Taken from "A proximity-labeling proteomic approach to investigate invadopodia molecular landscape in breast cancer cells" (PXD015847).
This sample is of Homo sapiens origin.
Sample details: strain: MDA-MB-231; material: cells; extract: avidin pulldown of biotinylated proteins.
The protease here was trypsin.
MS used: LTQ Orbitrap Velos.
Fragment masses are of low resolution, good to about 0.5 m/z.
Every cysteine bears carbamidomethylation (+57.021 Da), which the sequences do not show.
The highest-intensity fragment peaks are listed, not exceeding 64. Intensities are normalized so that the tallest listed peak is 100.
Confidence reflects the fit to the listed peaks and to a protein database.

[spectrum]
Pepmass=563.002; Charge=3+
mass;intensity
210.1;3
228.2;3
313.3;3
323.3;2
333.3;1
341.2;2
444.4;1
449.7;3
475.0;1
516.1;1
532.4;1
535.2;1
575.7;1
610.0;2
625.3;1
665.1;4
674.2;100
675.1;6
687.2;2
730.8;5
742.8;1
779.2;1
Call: [+26.0157]-NSIPVSPVRPKPIEK
Confidence: very low, 35%
Precursor neutral mass: 1685.984 Da
Peaks accounted for: 674.2 [y12 2+] | 449.7 [y12 3+] | 730.8 [y13 2+] | 228.2 [b2] | 341.2 [b3] | 665.1 [y12-H2O 2+] | 210.1 [b2-H2O] | 313.3 [a3]